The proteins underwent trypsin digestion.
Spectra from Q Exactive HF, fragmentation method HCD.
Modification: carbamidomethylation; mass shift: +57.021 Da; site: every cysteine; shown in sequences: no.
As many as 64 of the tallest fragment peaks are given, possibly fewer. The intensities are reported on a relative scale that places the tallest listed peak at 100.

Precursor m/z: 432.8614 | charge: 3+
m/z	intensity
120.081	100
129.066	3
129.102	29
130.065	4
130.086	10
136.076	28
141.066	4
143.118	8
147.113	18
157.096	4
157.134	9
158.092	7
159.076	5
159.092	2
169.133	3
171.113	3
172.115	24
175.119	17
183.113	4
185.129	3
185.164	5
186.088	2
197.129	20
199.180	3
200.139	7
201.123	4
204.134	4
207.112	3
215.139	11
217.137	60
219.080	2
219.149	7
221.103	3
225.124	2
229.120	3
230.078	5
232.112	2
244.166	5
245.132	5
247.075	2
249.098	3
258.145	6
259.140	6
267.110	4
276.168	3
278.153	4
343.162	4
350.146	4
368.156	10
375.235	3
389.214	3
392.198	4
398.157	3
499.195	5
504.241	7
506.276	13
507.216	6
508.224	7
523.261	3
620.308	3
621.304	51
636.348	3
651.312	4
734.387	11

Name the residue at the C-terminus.
Lysine (K)

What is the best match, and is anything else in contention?
TEHMFFDNQK
Probability correct: 99%

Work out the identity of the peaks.
immonium F at 120.081; y1-H2O at 129.102; y1-NH3 at 130.086; y1 at 147.113; y2-NH3 at 258.145; b3-H2O at 350.146; b3 at 368.156; y3 at 389.214; b4 at 499.195; y4 at 504.241; y5 at 651.312

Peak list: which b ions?
b3 and b4.

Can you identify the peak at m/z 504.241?
m/z 504.241 is due to y4, that is, the last 4 residues (DNQK), charge 1+.

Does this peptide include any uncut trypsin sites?
Zero.

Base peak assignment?
The annotation at m/z 120.081 is immonium F, which stands for the immonium ion of phenylalanine.